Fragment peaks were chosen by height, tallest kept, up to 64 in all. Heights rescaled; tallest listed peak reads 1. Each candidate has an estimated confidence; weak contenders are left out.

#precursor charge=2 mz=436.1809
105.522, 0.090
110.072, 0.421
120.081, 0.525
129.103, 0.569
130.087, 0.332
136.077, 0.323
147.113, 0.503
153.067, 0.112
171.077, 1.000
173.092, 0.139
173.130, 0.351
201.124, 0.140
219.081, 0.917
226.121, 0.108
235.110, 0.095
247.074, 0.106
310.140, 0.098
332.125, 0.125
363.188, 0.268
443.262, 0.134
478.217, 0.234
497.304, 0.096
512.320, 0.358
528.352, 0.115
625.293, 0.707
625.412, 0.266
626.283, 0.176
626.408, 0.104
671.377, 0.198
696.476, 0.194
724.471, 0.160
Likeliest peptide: DMFDSEK
Assignment confidence: probable, 95%
Modified residues: none | Molecular formula: C36H54N8O15S | Mass error: +4.9 ppm | Backbone bonds with an ion: 4 of 6 | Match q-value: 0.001 | Protein: Mitochondrial ATPase complex subunit ATP10 (ATP10, P18496) | Protein positions: 64-70 | Residues whose order the peaks leave open: D1-M2, S5-E6
Fragment ions: y1 147.113; y3 363.188; y4 478.217; y5 625.293; b2 247.074; y1-H2O 129.103; y1-NH3 130.087; a2 219.081; imm F 120.081

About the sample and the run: This one is from Saccharomyces cerevisiae. Recorded for this sample: material: mitochondria; genotype: wild type; method: Orbitrap Exploris 480, DDA positive mode. The proteins were cleaved with trypsin. Method used for fragmentation: HCD.